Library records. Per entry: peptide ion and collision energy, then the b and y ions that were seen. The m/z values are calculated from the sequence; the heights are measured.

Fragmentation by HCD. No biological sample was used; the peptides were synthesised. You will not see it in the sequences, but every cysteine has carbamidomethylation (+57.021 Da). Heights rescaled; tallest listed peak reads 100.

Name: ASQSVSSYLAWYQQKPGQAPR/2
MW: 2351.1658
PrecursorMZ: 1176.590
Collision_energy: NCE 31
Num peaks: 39
159.076 1 b2
175.119 3 y1
272.172 14 y2
287.135 4 b3
343.209 11 y3
374.167 10 b4
471.267 1 y4
473.235 5 b5
528.289 5 y5
560.267 3 b6
625.342 100 y6
647.299 2 b7
679.852 2 y11^2+
715.370 3 y12^2+
753.437 21 y7
771.912 2 y13^2+
810.363 4 b8
853.444 5 y14^2+
881.495 15 y8
896.960 5 y15^2+
923.447 4 b9
940.476 10 y16^2+
990.010 3 y17^2+
994.484 5 b10
1009.554 24 y9
1033.526 5 y18^2+
1089.534 1 b20^2+
1097.556 2 y19^2+
1141.072 2 y20^2+
1172.617 40 y10
1180.563 3 b11
1343.627 2 b12
1358.696 37 y11
1429.734 37 y12
1542.818 20 y13
1705.881 7 y14
1792.913 6 y15
1879.945 14 y16
1979.013 2 y17

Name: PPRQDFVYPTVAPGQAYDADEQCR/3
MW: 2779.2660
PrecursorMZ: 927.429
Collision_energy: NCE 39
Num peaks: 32
175.119 31 y1
195.113 2 b2
297.653 34 b5^2+
335.150 11 y2
351.214 12 b3
371.188 28 b6^2+
420.722 30 b7^2+
463.208 36 y3
479.272 5 b4
502.253 20 b8^2+
550.780 7 b9^2+
592.251 100 y4
594.299 73 b5
601.304 5 b10^2+
705.291 2 y12^2+
707.278 17 y5
741.368 56 b6
778.315 90 y6
840.436 82 b7
889.394 1 y16^2+
893.342 40 y7
1003.500 64 b8
1056.405 34 y8
1127.442 29 y9
1201.600 8 b10
1255.501 4 y10
1300.668 8 b11
1312.522 21 y11
1371.706 8 b12
1409.575 48 y12
1480.612 8 y13
1579.681 2 y14

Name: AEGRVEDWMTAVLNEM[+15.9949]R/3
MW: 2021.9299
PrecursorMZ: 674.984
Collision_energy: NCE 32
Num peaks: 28
175.119 11 y1
201.087 9 b2
322.154 14 y2
339.666 7 y5^2+
379.177 2 b7^2+
389.200 2 y6^2+
414.210 4 b4
451.197 13 y3
472.217 18 b8^2+
513.278 3 b5
537.737 11 b9^2+
565.240 83 y4
588.261 19 b10^2+
623.780 8 b11^2+
642.321 12 b6
673.314 3 b12^2+
678.324 100 y5
757.348 70 b7
777.392 64 y6
848.429 44 y7
911.932 3 y15^2+
943.427 71 b8
949.477 38 y8
1074.467 30 b9
1080.518 6 y9
1175.515 7 b10
1246.552 22 b11
1345.620 7 b12

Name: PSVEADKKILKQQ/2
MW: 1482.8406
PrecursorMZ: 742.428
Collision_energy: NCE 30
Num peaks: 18
147.076 65 y1
185.092 53 b2
275.135 40 y2
284.160 15 b3
403.230 58 y3
413.203 28 b4
484.240 27 b5
516.314 22 y4
599.267 22 b6
605.364 36 b11^2+
650.385 38 y11^2+
669.393 100 b12^2+
693.901 23 y12^2+
855.457 22 b8
885.588 30 y7
968.541 33 b9
1081.625 55 b10
1200.695 21 y10

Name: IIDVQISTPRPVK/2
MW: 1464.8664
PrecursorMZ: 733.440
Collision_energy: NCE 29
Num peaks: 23
147.113 10 y1
227.175 31 b2
342.202 84 b3
343.234 5 y3
441.271 24 b4
499.335 2 y4
513.309 9 y9^2+
562.843 25 y10^2+
569.329 35 b5
596.388 42 y5
620.356 39 y11^2+
676.898 22 y12^2+
682.413 13 b6
697.436 24 y6
769.445 5 b7
784.468 100 y7
897.552 65 y8
1025.610 71 y9
1123.647 5 b10
1124.679 16 y10
1239.706 47 y11
1319.768 3 b12
1352.790 3 y12

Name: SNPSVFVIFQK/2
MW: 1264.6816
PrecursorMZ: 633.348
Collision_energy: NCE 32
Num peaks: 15
147.113 22 y1
202.082 66 b2
275.171 19 y2
299.135 4 b3
386.167 3 b4
422.240 57 y3
532.811 74 y9^2+
535.324 46 y4
632.304 2 b6
634.392 33 y5
731.372 2 b7
781.461 100 y6
880.529 45 y7
967.561 57 y8
1064.614 57 y9

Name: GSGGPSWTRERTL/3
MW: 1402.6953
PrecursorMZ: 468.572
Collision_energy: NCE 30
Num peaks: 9
145.061 12 b2
202.082 1 b3
259.104 2 b4
388.225 2 y6^2+
481.264 4 y7^2+
524.780 10 y8^2+
573.307 35 y9^2+
601.817 27 y10^2+
630.328 100 y11^2+